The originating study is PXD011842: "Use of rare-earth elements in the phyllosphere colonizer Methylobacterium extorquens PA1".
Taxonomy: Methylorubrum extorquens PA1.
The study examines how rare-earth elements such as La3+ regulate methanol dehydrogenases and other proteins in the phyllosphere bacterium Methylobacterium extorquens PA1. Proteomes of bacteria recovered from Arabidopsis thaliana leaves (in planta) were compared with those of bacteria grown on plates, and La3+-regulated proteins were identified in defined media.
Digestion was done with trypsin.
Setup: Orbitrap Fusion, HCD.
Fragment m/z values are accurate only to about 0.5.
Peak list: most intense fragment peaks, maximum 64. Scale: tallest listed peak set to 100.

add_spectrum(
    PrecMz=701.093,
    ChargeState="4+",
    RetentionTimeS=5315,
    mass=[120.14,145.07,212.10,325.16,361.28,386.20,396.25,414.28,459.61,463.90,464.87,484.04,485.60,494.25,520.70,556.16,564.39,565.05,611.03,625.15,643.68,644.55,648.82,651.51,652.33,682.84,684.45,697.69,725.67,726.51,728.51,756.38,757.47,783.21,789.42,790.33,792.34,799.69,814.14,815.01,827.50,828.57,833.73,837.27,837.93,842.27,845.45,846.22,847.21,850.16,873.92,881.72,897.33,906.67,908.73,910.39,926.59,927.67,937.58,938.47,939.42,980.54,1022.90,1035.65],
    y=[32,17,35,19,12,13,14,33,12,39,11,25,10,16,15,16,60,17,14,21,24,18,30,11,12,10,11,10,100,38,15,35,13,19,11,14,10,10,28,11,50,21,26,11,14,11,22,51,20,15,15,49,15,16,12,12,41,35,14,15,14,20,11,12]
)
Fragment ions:
mz,ion
728.51,y6
827.50,y7 +V
414.28,y7 2+
1035.65,y9 +AH
783.21,y14 2+
833.73,y15 2+ +T
789.42,b7
145.07,a2
556.16,y15 3+ or y4-H2O
725.67,y13 2+ or b13 2+
120.14,F immonium
828.57,y7 isotope
Proposed peptides:
* TAFPEGWEAFTDPGFIAHVGPVYHR - 90%
PTMs: none
Calculated monoisotopic mass: 2800.3398 Da
Backbone bonds with an ion: 6 of 24
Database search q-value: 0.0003
Source protein: Thioesterase (BK022_25080, A0A1S1NV99)
Residues: 7-31
Species: Methylorubrum extorquens
Measured neutral mass: 2800.343 Da
Order taken from the database: T1-W7, E8-F10, D12-I16, A17-H18, G20-R25